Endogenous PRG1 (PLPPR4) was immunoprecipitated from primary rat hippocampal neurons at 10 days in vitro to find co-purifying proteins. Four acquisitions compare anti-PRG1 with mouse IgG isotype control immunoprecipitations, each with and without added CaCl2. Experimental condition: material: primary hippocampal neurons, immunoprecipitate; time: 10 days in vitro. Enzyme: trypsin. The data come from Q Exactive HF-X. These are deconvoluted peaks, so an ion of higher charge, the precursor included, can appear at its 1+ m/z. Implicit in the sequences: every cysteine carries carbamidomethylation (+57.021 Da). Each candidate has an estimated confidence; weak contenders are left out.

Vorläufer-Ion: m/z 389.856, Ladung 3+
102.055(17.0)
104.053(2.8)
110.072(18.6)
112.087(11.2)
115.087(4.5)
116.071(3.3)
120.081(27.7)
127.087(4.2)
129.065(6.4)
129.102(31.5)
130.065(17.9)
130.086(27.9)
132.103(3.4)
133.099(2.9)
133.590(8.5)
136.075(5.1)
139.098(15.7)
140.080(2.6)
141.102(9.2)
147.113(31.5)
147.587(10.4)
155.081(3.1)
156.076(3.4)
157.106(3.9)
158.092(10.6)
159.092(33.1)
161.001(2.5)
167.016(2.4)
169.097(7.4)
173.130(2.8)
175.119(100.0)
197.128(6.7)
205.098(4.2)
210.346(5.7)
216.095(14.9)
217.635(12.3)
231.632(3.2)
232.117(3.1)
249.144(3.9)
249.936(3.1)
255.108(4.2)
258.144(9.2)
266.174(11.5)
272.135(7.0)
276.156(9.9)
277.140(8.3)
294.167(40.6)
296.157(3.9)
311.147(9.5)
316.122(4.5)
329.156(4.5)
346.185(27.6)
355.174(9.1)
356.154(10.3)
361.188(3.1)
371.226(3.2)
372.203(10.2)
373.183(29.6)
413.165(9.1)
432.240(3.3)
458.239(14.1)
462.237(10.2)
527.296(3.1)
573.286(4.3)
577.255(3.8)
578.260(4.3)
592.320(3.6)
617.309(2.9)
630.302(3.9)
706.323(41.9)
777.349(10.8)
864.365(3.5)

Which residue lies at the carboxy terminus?
Lysine (K).

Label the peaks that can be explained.
ion	m/z
y1	147.113
y2	276.156
y3	462.237
y4	577.255
y6	777.349
b2	294.167
b2^2	147.587
b4^2	231.632
b5^2	296.157
b6	706.323
y1-H2O	129.102
y1-NH3	130.086
y2-H2O	258.144
b2-NH3	277.140
b5-H2O	573.286
a2	266.174
int PAED	413.165
Imm-E	102.055
Imm-H	110.072
Imm-R-NH3	112.087
Imm-W	159.092

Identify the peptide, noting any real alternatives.
RHPAEDWEK
Conf.: 99%

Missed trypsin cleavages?
Missed cleavage count: 1; located after R1.